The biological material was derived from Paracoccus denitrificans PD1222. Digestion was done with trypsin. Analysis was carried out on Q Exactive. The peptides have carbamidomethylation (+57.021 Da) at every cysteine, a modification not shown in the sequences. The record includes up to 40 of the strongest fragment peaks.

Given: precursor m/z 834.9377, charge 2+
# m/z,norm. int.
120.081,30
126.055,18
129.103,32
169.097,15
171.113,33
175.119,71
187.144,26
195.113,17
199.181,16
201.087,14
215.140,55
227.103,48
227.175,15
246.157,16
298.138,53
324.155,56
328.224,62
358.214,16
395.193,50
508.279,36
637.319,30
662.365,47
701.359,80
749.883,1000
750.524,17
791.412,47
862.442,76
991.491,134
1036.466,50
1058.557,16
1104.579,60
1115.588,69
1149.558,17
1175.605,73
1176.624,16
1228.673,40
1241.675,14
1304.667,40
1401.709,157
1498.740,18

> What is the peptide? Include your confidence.
1. VAPPEALEAETMALAR, very high, 99%

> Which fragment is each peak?
749.883 -> y14++; 1401.709 -> y13+; 991.491 -> y9+; 701.359 -> y13++; 862.442 -> y8+; 1175.605 -> y11+; 175.119 -> y1+; 1104.579 -> y10+; 324.155 -> internal PPE; 298.138 -> internal PEA; 395.193 -> internal APPE; 227.103 -> internal PE; 791.412 -> y7+; 662.365 -> y6+; 1304.667 -> y12+; 508.279 -> internal PPEAL; 171.113 -> b2+; 637.319 -> internal PPEALE; 1498.740 -> y14+; 195.113 -> internal PP; 246.157 -> y2+; 169.097 -> internal AP; 201.087 -> internal EA
Apparently also in the isolation window: TILILGTNAGQADLIR (2+), giving 215.140 -> b2+; 328.224 -> b3+; 1058.557 -> y10+; 1115.588 -> y11+; 1228.673 -> y12+